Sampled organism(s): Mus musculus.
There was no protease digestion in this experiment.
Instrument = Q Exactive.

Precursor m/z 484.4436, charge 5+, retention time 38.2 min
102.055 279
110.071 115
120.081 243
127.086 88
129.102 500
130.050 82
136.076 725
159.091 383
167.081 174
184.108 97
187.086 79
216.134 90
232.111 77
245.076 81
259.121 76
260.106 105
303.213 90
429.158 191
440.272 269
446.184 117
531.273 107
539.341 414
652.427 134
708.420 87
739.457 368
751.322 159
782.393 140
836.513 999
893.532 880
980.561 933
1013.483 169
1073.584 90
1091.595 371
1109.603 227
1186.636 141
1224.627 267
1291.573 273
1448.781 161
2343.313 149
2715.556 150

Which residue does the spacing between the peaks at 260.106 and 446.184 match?
Between the peaks lies a gap of 186.078, matching tryptophan (W), for which the residue mass is 186.079.

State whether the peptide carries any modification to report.
No, none to report.

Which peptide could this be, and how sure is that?
QMWISKQEYDESGPSIVHRK
ID confidence: 0.99
Lower-ranked matches: nothing close

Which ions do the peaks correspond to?
303.213 y2 +RK, 440.272 y3 +H, 539.341 y4 +V, 652.427 y5 +I, 739.457 y6 +S, 836.513 y7 +P, 893.532 y8 +G, 980.561 y9 +S, 1109.603 y10 +E, 1224.627 y11 +D, 260.106 b2 +QM, 446.184 b3 +W, 129.102 y1-H2O, 1091.595 y10-H2O, 429.158 b3-NH3, 1013.483 b8-H2O, 1291.573 b10-H2O, 232.111 a2, 216.134 SK internal, 245.076 DE internal, 102.055 Imm-E, 110.071 Imm-H, 136.076 Imm-Y, 159.091 Imm-W

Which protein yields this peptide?
Actin, cytoplasmic 2 (Actg1, P63260), residues 354 to 373 (other genes whose proteins hold it: 1).

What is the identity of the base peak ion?
The identity of the m/z 836.513 peak is y7: the last 7 residues (PSIVHRK), charge 1+.

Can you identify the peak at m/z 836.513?
The identity of the m/z 836.513 peak is y7: the last 7 residues (PSIVHRK), charge 1+.

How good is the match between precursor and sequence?
The computed m/z is 484.4432; the error is therefore +0.8 ppm.